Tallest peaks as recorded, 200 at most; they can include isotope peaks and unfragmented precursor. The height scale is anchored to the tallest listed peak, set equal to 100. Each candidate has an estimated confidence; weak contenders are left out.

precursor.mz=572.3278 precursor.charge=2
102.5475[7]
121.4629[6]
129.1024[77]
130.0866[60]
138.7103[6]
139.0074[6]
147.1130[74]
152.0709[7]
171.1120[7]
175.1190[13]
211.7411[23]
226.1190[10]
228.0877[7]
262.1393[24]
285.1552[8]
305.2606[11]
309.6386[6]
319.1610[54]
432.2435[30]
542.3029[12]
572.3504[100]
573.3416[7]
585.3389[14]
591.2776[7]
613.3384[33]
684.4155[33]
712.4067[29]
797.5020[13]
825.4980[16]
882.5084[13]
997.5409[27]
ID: RGTVQAVLGDK
ID confidence: 99%
Could also be: n/a
Elemental formula: C48H86N16O16
Error: +0.2 ppm
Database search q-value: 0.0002
Species: Cupriavidus necator
Precursor neutral mass: 1142.641 Da
Order not shown by the fragments: R1-Q5
Fragment matches: 129.1024 y1-H2O, 130.0866 y1-NH3, 147.1130 y1, 171.1120 internal AV, 262.1393 y2, 319.1610 y3, 432.2435 y4, 542.3029 b5, 613.3384 b6, 684.4155 a7, 712.4067 b7, 797.5020 a8, 825.4980 b8, 882.5084 b9, 997.5409 b10

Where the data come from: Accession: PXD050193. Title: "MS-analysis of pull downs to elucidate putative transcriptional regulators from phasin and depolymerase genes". Sample: Cupriavidus necator H16. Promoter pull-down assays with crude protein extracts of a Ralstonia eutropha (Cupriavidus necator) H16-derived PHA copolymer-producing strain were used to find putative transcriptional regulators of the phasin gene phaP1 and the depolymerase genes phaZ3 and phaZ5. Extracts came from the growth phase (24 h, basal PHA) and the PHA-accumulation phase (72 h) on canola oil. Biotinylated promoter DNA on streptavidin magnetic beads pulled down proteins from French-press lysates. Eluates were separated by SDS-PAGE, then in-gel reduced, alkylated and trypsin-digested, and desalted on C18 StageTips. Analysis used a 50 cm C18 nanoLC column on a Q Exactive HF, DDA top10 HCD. Sample conditions: strain: Re2058/pCB113 (derived from H16); material: promoter pull-down eluate from crude protein extract; medium: mineral salts medium with canola oil and urea; treatment: promoter DNA pull-down. Digestion enzyme: trypsin. Instrument | Q Exactive HF. Fragment peaks have been charge-reduced to 1+ wherever their charge could be determined.